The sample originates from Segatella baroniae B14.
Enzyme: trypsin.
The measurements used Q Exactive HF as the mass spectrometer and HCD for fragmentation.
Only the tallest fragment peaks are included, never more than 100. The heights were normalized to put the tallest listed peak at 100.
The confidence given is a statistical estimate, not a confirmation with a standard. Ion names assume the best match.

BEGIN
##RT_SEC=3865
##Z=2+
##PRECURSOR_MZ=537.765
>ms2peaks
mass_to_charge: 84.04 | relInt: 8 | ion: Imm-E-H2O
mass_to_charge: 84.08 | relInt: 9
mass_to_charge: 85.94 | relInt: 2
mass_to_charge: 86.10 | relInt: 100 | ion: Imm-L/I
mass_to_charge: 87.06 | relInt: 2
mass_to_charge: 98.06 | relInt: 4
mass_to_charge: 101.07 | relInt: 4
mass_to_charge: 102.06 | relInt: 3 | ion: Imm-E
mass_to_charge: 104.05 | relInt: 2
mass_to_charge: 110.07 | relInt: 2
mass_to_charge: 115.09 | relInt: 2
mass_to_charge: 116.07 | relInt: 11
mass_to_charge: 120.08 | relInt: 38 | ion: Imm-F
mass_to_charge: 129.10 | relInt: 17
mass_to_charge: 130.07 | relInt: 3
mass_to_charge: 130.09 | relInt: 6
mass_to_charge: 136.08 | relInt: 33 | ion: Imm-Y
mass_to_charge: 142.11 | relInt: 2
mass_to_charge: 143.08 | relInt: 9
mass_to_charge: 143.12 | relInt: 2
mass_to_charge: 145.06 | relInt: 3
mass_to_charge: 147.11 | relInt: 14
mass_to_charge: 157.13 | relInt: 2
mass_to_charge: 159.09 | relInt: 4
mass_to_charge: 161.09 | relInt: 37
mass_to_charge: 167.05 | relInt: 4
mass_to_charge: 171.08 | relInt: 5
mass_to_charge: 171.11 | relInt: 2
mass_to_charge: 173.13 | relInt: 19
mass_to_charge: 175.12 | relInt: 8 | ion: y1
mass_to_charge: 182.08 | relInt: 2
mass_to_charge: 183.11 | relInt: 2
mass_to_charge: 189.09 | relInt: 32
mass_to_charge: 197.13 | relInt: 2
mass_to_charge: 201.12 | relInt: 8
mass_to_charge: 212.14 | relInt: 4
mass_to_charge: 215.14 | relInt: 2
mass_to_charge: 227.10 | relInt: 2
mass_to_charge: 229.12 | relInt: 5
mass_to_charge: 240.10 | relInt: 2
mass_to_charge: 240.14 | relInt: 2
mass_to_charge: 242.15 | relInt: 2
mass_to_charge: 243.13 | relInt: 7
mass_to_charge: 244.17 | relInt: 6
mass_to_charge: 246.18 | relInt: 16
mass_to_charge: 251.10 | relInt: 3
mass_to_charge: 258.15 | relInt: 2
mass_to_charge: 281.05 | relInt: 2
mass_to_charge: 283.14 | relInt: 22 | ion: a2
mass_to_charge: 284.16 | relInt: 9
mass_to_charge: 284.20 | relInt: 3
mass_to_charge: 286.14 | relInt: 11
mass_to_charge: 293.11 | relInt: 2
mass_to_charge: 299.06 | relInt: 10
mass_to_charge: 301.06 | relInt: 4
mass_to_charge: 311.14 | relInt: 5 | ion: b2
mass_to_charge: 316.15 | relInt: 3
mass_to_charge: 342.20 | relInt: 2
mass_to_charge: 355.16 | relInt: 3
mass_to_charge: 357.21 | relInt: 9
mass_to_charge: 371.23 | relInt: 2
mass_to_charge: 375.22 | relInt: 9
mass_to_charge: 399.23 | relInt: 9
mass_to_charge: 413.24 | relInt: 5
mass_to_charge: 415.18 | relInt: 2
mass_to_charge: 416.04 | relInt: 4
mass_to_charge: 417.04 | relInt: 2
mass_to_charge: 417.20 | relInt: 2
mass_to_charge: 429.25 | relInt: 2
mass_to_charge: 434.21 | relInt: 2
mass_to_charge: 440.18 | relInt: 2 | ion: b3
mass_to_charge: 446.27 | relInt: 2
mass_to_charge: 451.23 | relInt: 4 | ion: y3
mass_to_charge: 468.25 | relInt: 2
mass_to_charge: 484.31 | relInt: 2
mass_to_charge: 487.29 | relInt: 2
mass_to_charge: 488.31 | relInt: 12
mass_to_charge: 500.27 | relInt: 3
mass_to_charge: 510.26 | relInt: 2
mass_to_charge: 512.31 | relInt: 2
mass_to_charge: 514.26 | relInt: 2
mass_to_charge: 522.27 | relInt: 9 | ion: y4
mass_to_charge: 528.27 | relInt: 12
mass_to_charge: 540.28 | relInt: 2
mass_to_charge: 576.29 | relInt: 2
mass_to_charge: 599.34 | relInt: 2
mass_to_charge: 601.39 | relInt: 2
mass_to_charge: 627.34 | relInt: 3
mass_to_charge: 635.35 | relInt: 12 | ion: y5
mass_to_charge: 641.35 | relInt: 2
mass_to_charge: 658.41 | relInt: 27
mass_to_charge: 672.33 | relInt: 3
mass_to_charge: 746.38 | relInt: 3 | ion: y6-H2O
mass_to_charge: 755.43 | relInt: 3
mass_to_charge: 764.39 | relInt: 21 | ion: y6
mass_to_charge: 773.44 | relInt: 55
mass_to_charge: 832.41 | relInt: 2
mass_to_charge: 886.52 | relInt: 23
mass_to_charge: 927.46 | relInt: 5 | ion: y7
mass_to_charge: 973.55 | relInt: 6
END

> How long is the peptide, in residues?
It contains 8 residues.

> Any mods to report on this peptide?
The answer is no.

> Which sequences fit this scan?
FYELAFER
Confidence: almost certain
Likely interfering peptide: TSIDGLLEVK (2+, m/z 537.80): y1 147.11; b2 189.09; y2 246.18; y3 375.22; b4 417.20; y4 488.31; y5 601.39; y6 658.41; y7 773.44; y8 886.52; y9 973.55